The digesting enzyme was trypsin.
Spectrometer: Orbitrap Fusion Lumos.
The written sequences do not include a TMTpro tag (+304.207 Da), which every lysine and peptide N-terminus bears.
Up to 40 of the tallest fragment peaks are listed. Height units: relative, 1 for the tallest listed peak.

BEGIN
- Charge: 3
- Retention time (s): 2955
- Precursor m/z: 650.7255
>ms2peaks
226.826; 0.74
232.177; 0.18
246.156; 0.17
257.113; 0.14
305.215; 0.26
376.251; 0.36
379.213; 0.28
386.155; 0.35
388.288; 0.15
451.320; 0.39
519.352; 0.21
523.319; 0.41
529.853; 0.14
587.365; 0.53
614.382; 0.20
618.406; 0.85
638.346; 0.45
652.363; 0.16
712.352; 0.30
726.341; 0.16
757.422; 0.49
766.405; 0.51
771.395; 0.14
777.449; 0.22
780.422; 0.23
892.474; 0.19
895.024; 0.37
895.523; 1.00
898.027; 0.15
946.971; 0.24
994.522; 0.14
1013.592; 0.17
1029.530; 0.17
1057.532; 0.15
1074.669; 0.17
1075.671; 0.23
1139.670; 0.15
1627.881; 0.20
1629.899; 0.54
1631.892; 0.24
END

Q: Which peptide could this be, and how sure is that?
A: AKLHDYYK [99%]

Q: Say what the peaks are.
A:
451.320 y1
614.382 y2
777.449 y3
892.474 y4
1029.530 y5
376.251 b1
529.853 b4^2
587.365 b5^2
305.215 cleaved tag

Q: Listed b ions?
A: b1, b4 and b5.

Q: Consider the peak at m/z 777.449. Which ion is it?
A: The signal at m/z 777.449 corresponds to y3, namely the last 3 residues (YYK), charge 1+.

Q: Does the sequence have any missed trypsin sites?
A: Number missed: 1, directly after K2.